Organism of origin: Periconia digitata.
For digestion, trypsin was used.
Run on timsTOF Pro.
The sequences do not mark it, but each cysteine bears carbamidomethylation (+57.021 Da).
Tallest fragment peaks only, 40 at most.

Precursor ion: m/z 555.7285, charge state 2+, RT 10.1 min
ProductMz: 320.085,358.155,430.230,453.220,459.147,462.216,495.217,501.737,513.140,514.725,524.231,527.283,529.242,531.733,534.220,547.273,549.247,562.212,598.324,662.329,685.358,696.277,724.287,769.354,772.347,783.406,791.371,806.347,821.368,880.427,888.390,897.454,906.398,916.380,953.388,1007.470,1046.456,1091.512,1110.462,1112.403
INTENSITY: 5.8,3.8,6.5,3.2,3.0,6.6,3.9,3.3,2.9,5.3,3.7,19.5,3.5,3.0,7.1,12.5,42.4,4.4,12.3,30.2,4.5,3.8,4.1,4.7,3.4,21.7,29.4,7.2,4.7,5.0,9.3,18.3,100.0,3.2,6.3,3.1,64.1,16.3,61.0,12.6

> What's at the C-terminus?
Lysine, written K.

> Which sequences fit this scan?
GM(ox)DELSEADK
Match probability: 99%

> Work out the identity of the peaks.
462.216 y4 | 549.247 y5 +S | 662.329 y6 +L | 791.371 y7 +E | 906.398 y8 +D | 320.085 b3 +GM(ox)D | 562.212 b5 +EL | 888.390 y8-H2O | 534.220 a5 | 358.155 internal DEL